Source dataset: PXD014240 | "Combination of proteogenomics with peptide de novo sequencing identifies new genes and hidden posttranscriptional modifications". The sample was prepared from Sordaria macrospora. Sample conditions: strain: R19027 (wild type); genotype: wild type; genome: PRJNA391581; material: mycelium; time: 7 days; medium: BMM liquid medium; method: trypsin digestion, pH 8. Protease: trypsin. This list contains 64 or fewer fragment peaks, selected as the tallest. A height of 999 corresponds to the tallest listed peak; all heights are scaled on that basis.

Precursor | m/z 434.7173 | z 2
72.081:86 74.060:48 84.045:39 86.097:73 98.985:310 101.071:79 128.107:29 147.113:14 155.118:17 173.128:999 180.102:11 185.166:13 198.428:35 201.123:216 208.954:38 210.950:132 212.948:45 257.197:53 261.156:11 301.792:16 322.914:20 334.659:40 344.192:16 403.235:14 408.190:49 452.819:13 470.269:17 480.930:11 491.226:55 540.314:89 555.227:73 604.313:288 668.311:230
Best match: TVLM(ox)M(ox)GGK, near certain, 99%
PTMs: oxidation on M4 and oxidation on M5 | Formula: C35H65N9O12S2 | Calculated monoisotopic mass: 867.4194 Da | Mass error: +0.7 ppm | Protein: Elongation factor 2 (SMACR_00852, A0A8S9A7J5) | Order taken from the database: T1-V2
Fragment assignments: 147.113 -> y1; 261.156 -> y3; 408.190 -> y4; 555.227 -> y5; 668.311 -> y6; 334.659 -> y6(2+); 201.123 -> b2; 344.192 -> y4-CH4SO; 491.226 -> y5-CH4SO; 604.313 -> y6-CH4SO; 74.060 -> a1; 173.128 -> a2; 72.081 -> Imm-V; 86.097 -> Imm-L/I